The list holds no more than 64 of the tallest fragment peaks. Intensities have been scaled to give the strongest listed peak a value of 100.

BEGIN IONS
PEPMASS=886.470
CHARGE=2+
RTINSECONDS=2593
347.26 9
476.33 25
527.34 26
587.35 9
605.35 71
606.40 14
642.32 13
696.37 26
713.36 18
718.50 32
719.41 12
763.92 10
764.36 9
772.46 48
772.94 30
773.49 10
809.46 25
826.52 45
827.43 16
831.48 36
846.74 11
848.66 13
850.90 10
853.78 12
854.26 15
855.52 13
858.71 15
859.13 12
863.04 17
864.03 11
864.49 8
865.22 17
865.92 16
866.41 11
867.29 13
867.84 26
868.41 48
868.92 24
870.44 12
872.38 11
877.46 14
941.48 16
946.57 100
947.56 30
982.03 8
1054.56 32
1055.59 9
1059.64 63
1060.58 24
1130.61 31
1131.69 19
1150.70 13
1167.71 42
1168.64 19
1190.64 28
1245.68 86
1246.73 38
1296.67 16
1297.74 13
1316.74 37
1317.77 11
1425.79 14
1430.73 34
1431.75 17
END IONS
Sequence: DILNADALDLIEETVK
Confidence: firm
Calculated monoisotopic mass: 1770.9251 Da | Explained intensity: 73% | Backbone bonds with an ion: 12 of 15 | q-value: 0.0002 | Protein: Aspartyl/glutamyl-tRNA(Asn/Gln) amidotransferase subunit B (gatB, B7GTU7) | Protein's organism: Bifidobacterium longum | Neutral mass: 1770.925 Da | Residues the ladder does not order: D1-I2, T14-K16
Annotated peaks: y3 = 347.26, y4 = 476.33, b5 = 527.34, y5-H2O = 587.35, y5 = 605.35, y5 isotope = 606.40, b6 = 642.32, b7-NH3 = 696.37, b7 = 713.36, y6 = 718.50, y6 isotope = 719.41, y14^2 = 772.46, b8-NH3 = 809.46, b8 = 826.52, b8 isotope = 827.43, y7 = 831.48, parent-H2O^2 = 877.46, b9 = 941.48, y8 = 946.57, y8 isotope = 947.56, b10 = 1054.56, b10 isotope = 1055.59, y9 = 1059.64, y9 isotope = 1060.58, y10 = 1130.61, y10 isotope = 1131.69, b11-NH3 = 1150.70, b11 = 1167.71, b11 isotope = 1168.64, y11 = 1245.68, y11 isotope = 1246.73, b12 = 1296.67, b12 isotope = 1297.74, y12 = 1316.74, y12 isotope = 1317.77, b13 = 1425.79, y13 = 1430.73, y13 isotope = 1431.75

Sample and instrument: Species in the dataset: Bifidobacterium longum subsp. infantis and Bifidobacterium longum subsp. infantis ATCC 15697 = JCM 1222 = DSM 20088. Conditions of this sample: strain: ATCC 15697 (UMA 272); material: cells; medium: modified MRS with L-cysteine 0.03% only; time: mid-exponential phase. Cleaved with trypsin. Recorded on Orbitrap Fusion. Fragments were measured at unit resolution, so match them within 0.5 m/z.